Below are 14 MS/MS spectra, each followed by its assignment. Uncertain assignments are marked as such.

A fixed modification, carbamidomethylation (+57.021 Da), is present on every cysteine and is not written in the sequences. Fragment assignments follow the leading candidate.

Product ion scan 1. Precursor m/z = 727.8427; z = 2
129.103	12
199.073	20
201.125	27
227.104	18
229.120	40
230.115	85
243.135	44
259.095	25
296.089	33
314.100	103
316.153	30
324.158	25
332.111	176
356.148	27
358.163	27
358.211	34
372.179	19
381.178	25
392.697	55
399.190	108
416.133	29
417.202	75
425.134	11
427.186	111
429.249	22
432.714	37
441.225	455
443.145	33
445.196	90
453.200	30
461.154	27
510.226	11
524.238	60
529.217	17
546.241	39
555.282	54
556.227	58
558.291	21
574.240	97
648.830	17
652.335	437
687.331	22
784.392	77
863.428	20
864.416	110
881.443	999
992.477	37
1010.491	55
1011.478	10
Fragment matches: 230.115 (y2 +PN), 358.211 (y3 +K), 429.249 (y4 +A), 558.291 (y5 +E), 687.331 (y6 +E), 784.392 (y7 +P), 392.697 (y7 2+), 881.443 (y8 +P), 441.225 (y8 2+), 1010.491 (y9 +E), 332.111 (b3 +ESD), 445.196 (b4 +L), 574.240 (b5 +E), 863.428 (y8-H2O), 864.416 (y8-NH3), 432.714 (y8-NH3 2+), 992.477 (y9-H2O), 199.073 (b2-H2O), 314.100 (b3-H2O), 427.186 (b4-H2O), 556.227 (b5-H2O), 417.202 (a4), 546.241 (a5), 201.125 (int(DL-CO)), 227.104 (int(EP)), 229.120 (int(DL)), 243.135 (int(LE)), 259.095 (int(EE)), 316.153 (int(SDL)), 324.158 (int(EPP)), 356.148 (int(PEE)), 358.163 (int(DLE)), 453.200 (int(EPPE)), 524.238 (int(PPEEA)), 555.282 (int(PEEAK)), 652.335 (int(PPEEAK))
Ranking:
1) ESDLEPPEEAKPN, probability 0.99

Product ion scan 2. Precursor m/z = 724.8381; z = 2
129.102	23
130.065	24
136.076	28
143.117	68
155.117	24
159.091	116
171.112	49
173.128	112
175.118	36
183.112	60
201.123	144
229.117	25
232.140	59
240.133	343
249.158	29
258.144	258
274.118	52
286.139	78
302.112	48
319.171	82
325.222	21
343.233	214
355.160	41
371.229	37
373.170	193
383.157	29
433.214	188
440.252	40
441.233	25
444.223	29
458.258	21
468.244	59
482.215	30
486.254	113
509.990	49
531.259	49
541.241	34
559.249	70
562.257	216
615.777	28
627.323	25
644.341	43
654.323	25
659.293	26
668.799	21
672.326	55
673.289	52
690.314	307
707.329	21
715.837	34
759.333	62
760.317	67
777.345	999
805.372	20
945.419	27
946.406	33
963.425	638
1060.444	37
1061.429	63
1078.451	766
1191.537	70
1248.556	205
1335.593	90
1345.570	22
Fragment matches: 175.118 (y1 +R), 232.140 (y2 +G), 319.171 (y3 +S), 433.214 (y4 +N), 562.257 (y5 +E), 690.314 (y6 +Q), 777.345 (y7 +S), 963.425 (y8 +W), 482.215 (y8 2+), 1078.451 (y9 +D), 1191.537 (y10 +L), 1248.556 (y11 +G), 1335.593 (y12 +S), 201.123 (b2 +LS), 258.144 (b3 +G), 371.229 (b4 +L), 486.254 (b5 +D), 672.326 (b6 +W), 673.289 (y6-NH3), 759.333 (y7-H2O), 760.317 (y7-NH3), 945.419 (y8-H2O), 946.406 (y8-NH3), 1060.444 (y9-H2O), 1061.429 (y9-NH3), 615.777 (y11-H2O 2+), 659.293 (y12-H2O 2+), 183.112 (b2-H2O), 240.133 (b3-H2O), 468.244 (b5-H2O), 654.323 (b6-H2O), 173.128 (a2), 343.233 (a4), 458.258 (a5), 644.341 (a6), 715.837 (prec-H2O 2+), 143.117 (int(GL-CO)), 171.112 (int(GL)), 229.117 (int(LD)), 274.118 (int(WS)), 286.139 (int(GLD)), 302.112 (int(DW)), 373.170 (int(SGLD)), 159.091 (immonium W)
Ranking:
1) LSGLDWSQENSGR, probability 0.99

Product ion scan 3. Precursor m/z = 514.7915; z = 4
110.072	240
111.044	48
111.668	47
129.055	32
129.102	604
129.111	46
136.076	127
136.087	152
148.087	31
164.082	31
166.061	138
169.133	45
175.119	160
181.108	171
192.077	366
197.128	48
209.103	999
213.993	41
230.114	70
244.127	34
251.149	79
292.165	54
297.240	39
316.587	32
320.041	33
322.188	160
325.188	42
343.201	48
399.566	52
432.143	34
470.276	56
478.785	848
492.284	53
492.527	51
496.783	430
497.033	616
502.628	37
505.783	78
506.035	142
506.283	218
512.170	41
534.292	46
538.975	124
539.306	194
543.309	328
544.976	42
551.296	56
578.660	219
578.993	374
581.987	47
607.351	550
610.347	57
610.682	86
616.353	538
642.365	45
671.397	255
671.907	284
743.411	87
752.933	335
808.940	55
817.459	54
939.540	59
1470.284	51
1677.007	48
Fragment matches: 175.119 (y1 +R), 478.785 (y8 2+), 543.309 (y9 2+ +E), 607.351 (y10 2+ +K), 671.397 (y11 2+ +K), 752.933 (y12 2+ +Y), 544.976 (y13 3+ +Q), 578.660 (y14 3+ +T), 616.353 (y15 3+ +L), 496.783 (y16 4+ +H), 209.103 (b2 +AH), 322.188 (b3 +L), 551.296 (b5 +TQ), 642.365 (y5-NH3), 743.411 (y6-NH3), 939.540 (y8-NH3), 470.276 (y8-NH3 2+), 181.108 (a2), 169.133 (int(PV-CO)), 197.128 (int(PV)), 230.114 (int(TQ)), 251.149 (int(HL)), 292.165 (int(YK)), 110.072 (immonium H), 136.076 (immonium Y), 497.033 (y16 4+ isotope), 578.993 (y14 3+ isotope)
Ranking:
1) AHLTQYKKEPVTTRQVR at M+1, probability 0.90

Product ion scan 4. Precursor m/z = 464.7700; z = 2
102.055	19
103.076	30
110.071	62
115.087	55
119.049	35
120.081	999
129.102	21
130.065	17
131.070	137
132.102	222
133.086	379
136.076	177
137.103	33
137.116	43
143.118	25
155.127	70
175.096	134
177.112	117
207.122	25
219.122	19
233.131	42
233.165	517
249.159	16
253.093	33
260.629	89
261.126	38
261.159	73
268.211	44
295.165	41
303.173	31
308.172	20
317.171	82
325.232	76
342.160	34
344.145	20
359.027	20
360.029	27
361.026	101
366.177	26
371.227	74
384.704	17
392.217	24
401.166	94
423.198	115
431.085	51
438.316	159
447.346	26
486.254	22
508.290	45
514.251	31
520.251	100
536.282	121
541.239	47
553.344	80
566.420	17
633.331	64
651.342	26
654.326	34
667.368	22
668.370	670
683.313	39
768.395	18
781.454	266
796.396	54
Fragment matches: 553.344 (y5), 668.370 (y6 +D), 781.454 (y7 +I), 261.159 (b2 +FI), 129.102 (y1-H2O), 651.342 (y6-NH3), 233.165 (a2), 423.198 (int(IDGH)), 110.071 (immonium H), 120.081 (immonium F)
Ranking:
1) FIDGHVLK, probability 0.75
2) other, probability 0.25

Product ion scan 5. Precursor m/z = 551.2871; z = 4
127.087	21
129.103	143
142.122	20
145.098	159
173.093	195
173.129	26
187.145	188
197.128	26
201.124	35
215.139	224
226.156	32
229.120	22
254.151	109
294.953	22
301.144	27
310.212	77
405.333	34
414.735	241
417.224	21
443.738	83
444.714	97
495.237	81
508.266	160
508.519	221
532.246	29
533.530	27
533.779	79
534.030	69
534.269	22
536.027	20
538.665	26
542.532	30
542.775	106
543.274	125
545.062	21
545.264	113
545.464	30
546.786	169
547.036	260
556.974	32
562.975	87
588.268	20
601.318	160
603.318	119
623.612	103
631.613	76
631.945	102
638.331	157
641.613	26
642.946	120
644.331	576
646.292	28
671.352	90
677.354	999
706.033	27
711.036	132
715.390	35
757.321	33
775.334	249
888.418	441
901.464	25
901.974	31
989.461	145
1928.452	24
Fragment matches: 644.331 (y16 3+), 677.354 (y17 3+ +V), 508.266 (y17 4+), 711.036 (y18 3+ +T), 533.530 (y18 4+), 173.093 (b2 +AT), 254.151 (b3-H2O), 145.098 (a2), 546.786 (prec-H2O 4+), 547.036 (prec-NH3 4+), 508.519 (y17 4+ isotope)
Ranking:
1) ATVQDLQTTIKNLEQQKDQ(deam), probability 0.20
2) ATVQDLQTTIKN(deam)LEQQKDQ, probability 0.10
3) ATVQ(deam)DLQTTIKNLEQQKDQ, probability 0.10
4) ATVQDLQ(deam)TTIKNLEQQKDQ, probability 0.05
5) other, probability 0.55

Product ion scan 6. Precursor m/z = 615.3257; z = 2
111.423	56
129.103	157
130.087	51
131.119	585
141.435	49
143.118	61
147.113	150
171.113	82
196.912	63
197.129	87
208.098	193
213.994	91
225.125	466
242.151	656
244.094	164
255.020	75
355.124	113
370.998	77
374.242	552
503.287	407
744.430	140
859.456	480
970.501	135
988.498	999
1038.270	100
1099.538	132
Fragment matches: 147.113 (y1 +K), 374.242 (y3 +NL), 503.287 (y4 +E), 744.430 (y6 +QI), 859.456 (y7 +D), 988.498 (y8 +E), 242.151 (b2 +LQ), 129.103 (y1-H2O), 130.087 (y1-NH3), 1099.538 (y9-NH3), 225.125 (b2-NH3), 244.094 (int(DQ))
Ranking:
1) LQEDQIENLK, probability 0.99

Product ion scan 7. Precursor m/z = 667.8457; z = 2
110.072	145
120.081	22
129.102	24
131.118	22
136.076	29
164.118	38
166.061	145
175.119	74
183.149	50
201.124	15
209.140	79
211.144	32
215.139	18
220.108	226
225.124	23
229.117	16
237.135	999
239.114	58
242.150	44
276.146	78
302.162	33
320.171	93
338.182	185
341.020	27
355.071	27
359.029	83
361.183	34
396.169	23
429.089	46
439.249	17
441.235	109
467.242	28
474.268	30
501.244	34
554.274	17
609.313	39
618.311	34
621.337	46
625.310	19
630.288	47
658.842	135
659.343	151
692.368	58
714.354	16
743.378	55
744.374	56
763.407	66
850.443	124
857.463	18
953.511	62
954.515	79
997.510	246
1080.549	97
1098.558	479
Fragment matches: 175.119 (y1 +R), 361.183 (y3 +GE), 474.268 (y4 +L), 621.337 (y5 +F), 692.368 (y6 +A), 763.407 (y7 +A), 850.443 (y8 +S), 997.510 (y9 +F), 1098.558 (y10 +T), 618.311 (y11 2+ +H), 237.135 (b2 +VH), 338.182 (b3 +T), 714.354 (b7), 1080.549 (y10-H2O), 609.313 (y11-H2O 2+), 320.171 (b3-H2O), 467.242 (b4-H2O), 554.274 (b5-H2O), 625.310 (b6-H2O), 209.140 (a2), 658.842 (prec-H2O 2+), 239.114 (int(HT)), 110.072 (immonium H), 120.081 (immonium F), 659.343 (prec-H2O 2+ isotope)
Ranking:
1) VHTFSAAFLGER, probability 0.99

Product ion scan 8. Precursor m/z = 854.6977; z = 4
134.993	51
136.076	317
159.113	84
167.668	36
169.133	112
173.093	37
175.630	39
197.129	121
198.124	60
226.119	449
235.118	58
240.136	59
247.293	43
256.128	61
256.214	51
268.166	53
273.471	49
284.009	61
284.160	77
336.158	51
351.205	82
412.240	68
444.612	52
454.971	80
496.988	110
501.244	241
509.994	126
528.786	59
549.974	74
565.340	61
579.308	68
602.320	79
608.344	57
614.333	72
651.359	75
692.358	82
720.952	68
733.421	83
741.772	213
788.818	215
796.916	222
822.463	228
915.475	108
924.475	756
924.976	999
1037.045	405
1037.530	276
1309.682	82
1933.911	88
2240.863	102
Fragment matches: 501.244 (y4), 614.333 (y5 +L), 1309.682 (y11), 796.916 (y14 2+ +PVS), 924.475 (y17 2+ +PGT), 1037.045 (y19 2+ +PQ), 284.160 (b3 +SVP), 915.475 (y17-H2O 2+), 159.113 (a2), 240.136 (int(PAA)), 256.128 (int(PGT)), 268.166 (int(PVA)), 336.158 (int(YAT)), 608.344 (int(PVSPVQ)), 136.076 (immonium Y), 924.976 (y17 2+ isotope)
Ranking:
1) SVPVATTLPAAYATPQPGTPVSPVQYAHLPHTF, probability 0.60
2) other, probability 0.40

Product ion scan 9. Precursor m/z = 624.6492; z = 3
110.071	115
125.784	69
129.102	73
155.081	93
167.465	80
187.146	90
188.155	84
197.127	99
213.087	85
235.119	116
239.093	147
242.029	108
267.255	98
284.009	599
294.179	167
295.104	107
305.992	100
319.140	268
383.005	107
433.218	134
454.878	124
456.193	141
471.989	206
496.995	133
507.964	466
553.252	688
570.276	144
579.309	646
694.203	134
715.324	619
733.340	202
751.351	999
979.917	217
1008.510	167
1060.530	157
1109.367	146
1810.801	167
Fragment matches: 319.140 (y2 +HY), 456.193 (y3 +H), 553.252 (y4 +P), 751.351 (y6 +PT), 579.309 (y10 2+), 715.324 (b7), 1008.510 (b10 +PPV), 733.340 (y6-H2O), 155.081 (b2-H2O), 197.127 (int(VP)), 235.119 (int(PH)), 294.179 (int(VPP)), 433.218 (int(PTPH)), 570.276 (int(PTPHH)), 110.071 (immonium H)
Ranking:
1) ATEAENVPPVIPTPHHY, probability 0.90

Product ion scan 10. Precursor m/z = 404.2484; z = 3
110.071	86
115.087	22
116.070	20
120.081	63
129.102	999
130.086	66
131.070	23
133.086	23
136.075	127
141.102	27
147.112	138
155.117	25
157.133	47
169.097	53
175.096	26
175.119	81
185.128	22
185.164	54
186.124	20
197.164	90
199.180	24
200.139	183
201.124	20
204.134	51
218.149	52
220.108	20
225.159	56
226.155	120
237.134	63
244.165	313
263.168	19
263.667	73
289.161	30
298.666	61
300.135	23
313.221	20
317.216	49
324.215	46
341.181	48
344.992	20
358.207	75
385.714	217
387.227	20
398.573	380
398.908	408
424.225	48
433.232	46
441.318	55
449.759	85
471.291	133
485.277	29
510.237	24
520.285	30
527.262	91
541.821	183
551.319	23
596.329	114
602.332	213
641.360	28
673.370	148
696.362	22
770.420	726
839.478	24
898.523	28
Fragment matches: 147.112 (y1 +K), 244.165 (y2 +P), 358.207 (y3 +N), 471.291 (y4 +L), 602.332 (y5 +M), 673.370 (y6 +A), 770.420 (y7 +P), 385.714 (y7 2+), 898.523 (y8 +K), 449.759 (y8 2+), 485.277 (y9 2+ +A), 541.821 (y10 2+ +L), 313.221 (b3 +KLA), 441.318 (b4 +K), 129.102 (y1-H2O), 130.086 (y1-NH3), 226.155 (y2-H2O), 341.181 (y3-NH3), 225.159 (b2-NH3), 398.573 (prec-NH3 3+), 141.102 (int(PA-CO)), 157.133 (int(LA-CO)), 169.097 (int(PA)), 185.128 (int(LA)), 200.139 (int(AK)), 300.135 (int(PAM)), 527.262 (int(PAMLN)), 398.908 (prec-NH3 3+ isotope)
Ranking:
1) KLAKPAMLNPK, probability 0.99

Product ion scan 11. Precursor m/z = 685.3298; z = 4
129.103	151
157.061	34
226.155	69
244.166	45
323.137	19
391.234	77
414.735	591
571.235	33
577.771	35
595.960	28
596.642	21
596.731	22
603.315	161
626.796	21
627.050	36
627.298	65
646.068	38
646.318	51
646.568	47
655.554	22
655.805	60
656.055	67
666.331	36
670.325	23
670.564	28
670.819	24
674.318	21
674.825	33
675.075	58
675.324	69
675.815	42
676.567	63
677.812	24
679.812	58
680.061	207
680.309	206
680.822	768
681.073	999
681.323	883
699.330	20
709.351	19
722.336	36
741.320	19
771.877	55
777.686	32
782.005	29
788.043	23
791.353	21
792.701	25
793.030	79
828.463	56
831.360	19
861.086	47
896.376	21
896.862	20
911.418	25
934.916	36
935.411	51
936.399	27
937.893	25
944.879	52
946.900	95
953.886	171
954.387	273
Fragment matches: 244.166 (y2 +PK), 391.234 (y3 +F), 603.315 (y5 +PD), 828.463 (y7 +PK), 414.735 (y7 2+), 771.877 (y14 2+), 595.960 (y16 3+ +DK), 709.351 (y19 3+ +KPD), 861.086 (y23 3+), 646.068 (y23 4+), 129.103 (y1-H2O), 226.155 (y2-H2O), 935.411 (b8-H2O), 936.399 (b8-NH3), 680.822 (prec-H2O 4+), 681.073 (prec-NH3 4+), 646.318 (y23 4+ isotope), 646.568 (y23 4+ 2nd isotope), 681.323 (prec-NH3 4+ isotope)
Ranking:
1) (ac)-DDKPDKPDDKPDDSGKDPKPDFPK, probability 0.65
2) DDKPDKPDDK(ac)PDDSGKDPKPDFPK, probability 0.15
3) DDKPDKPDDKPDDSGK(ac)DPKPDFPK, probability 0.10

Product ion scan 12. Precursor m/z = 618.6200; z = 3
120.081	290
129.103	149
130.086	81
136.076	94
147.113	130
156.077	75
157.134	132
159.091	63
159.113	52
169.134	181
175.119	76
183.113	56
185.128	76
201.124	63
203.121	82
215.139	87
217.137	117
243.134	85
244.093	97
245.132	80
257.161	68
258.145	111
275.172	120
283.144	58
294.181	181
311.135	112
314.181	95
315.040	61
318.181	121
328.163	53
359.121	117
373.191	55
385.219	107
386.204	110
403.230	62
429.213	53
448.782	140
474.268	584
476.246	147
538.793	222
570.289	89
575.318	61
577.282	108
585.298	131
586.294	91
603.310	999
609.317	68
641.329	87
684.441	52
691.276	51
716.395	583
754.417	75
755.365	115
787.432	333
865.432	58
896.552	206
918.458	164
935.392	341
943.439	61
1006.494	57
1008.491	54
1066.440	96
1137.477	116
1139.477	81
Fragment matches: 147.113 (y1 +K), 275.172 (y2 +Q), 403.230 (y3 +Q), 474.268 (y4 +A), 603.310 (y5 +E), 716.395 (y6 +I), 787.432 (y7 +A), 245.132 (b2 +LM), 373.191 (b3 +Q), 577.282 (b5 +GF), 935.392 (b8 +NED), 1066.440 (b9 +M), 1137.477 (b10 +A), 129.103 (y1-H2O), 130.086 (y1-NH3), 257.161 (y2-H2O), 258.145 (y2-NH3), 386.204 (y3-NH3), 585.298 (y5-H2O), 385.219 (y7-H2O 2+), 217.137 (a2), 157.134 (int(AI-CO)), 185.128 (int(AI)), 215.139 (int(IE-CO)), 243.134 (int(IE)), 244.093 (int(NE)), 328.163 (int(AQQ)), 359.121 (int(NED)), 120.081 (immonium F)
Ranking:
1) LMQGFNEDMAIEAQQK at M+1, probability 0.75
2) LMQGFN(deam)EDMAIEAQQK, probability 0.15

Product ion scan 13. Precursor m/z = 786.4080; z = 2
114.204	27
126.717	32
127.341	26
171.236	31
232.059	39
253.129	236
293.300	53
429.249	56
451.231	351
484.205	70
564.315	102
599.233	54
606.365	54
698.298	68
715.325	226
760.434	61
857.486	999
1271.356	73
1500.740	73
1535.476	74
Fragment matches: 253.129 (y2 +PH), 451.231 (y4 +PT), 564.315 (y5 +I), 760.434 (y7 +PV), 857.486 (y8 +P), 429.249 (y8 2+), 715.325 (b7), 484.205 (b5-H2O), 599.233 (b6-NH3), 698.298 (b7-NH3)
Ranking:
1) ATEAENVPPVIPTPH, probability 0.90

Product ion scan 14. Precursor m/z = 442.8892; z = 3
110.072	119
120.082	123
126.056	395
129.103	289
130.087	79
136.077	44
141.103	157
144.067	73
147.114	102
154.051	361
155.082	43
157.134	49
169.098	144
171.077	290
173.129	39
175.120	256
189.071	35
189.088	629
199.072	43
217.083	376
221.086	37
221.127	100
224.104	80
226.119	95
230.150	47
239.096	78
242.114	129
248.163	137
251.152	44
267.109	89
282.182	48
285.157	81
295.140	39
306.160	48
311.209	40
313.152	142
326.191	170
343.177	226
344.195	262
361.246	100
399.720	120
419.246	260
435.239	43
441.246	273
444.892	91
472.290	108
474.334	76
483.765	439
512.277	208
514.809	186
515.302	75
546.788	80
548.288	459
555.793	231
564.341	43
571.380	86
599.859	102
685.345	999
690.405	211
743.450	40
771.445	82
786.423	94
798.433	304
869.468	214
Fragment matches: 175.120 (y1 +R), 306.160 (y2 +M), 419.246 (y3 +L), 548.288 (y4 +E), 685.345 (y5 +H), 343.177 (y5 2+), 798.433 (y6 +L), 399.720 (y6 2+), 869.468 (y7 +A), 435.239 (y7 2+), 483.765 (y8 2+ +P), 512.277 (y9 2+ +G), 555.793 (y10 2+ +S), 217.083 (b2 +SE), 546.788 (y10-H2O 2+), 199.072 (b2-H2O), 189.088 (a2), 141.103 (int(PA-CO)), 155.082 (int(GP)), 169.098 (int(PA)), 224.104 (int(SGP-H2O)), 226.119 (int(GPA)), 242.114 (int(SGP)), 251.152 (int(LH)), 267.109 (int(HE)), 282.182 (int(PAL)), 313.152 (int(SGPA)), 110.072 (immonium H)
Ranking:
1) SESGPALHELMR, probability 0.99

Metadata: The biological material was derived from Homo sapiens. Method used for fragmentation: HCD.